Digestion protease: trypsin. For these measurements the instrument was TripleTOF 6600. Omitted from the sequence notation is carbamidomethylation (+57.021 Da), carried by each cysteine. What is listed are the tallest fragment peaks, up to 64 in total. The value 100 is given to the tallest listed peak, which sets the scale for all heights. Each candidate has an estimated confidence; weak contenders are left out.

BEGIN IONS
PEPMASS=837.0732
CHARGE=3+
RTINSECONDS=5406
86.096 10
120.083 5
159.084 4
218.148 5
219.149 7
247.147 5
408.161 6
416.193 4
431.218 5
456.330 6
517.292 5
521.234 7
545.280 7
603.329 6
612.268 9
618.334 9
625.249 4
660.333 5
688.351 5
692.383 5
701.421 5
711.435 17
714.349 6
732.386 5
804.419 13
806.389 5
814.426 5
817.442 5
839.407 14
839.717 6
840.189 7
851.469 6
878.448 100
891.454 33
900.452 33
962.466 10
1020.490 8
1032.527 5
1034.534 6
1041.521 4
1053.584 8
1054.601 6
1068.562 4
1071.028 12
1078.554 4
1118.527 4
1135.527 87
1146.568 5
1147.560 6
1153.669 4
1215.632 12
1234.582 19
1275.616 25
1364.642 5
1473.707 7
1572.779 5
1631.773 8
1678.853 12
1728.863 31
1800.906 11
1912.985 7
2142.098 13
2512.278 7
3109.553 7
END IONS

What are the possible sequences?
#1 ADFLRQFPGNEVDESWTDALAK: 0.99

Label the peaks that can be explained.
[(218.148, "y2"), (517.292, "y5"), (618.334, "y6"), (804.419, "y7"), (891.454, "y8"), (1020.490, "y9"), (1135.527, "y10"), (1234.582, "y11"), (1631.773, "y15"), (603.329, "b5"), (878.448, "b7"), (1032.527, "b9"), (1146.568, "b10"), (1275.616, "b11"), (714.349, "b6-NH3"), (431.218, "b7-NH3++"), (416.193, "internal FPGN"), (86.096, "imm. L/I"), (120.083, "imm. F")]

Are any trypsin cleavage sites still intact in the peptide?
Uncut after R5; total 1.

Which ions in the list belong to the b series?
b5, b7, b9, b10 and b11.